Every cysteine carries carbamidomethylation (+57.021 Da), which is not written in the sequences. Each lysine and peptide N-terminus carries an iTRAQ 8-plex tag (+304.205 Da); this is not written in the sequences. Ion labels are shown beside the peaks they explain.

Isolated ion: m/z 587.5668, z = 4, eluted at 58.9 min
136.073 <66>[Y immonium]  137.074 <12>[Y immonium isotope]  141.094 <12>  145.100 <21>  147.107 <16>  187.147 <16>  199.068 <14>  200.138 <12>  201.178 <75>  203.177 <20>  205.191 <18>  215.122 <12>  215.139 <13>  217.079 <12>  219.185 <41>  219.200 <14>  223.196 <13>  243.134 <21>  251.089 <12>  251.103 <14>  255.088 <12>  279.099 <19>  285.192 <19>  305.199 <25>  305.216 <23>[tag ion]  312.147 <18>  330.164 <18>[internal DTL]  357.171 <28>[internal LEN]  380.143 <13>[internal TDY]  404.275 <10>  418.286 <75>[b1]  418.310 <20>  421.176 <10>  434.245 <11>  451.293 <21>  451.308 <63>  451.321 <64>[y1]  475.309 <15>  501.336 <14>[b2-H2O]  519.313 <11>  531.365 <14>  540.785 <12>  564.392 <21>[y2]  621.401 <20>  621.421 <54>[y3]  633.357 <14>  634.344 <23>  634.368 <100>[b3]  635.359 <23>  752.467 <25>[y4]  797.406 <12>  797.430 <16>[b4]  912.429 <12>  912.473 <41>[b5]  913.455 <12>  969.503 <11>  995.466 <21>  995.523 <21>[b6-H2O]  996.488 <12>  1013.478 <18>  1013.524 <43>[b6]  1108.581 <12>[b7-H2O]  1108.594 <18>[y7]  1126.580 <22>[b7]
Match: LTDYDTLLENIMGLK (99%)
Calculated mass: 2346.2966 Da | Precursor mass error: -24.9 ppm | Bonds covered: 11 of 14 | Observed mass: 2346.238 Da | Order not fixed by the main ion series: T2-D3, E9-I11

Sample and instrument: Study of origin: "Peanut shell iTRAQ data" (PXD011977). The sample was taken from Arachis hypogaea. Sample conditions: run type: fraction series; material: shell; extract: high-pH reversed-phase peptide fraction; itraq channels: mixed treatment conditions. Digest: trypsin. Spectra were acquired on TripleTOF 5600.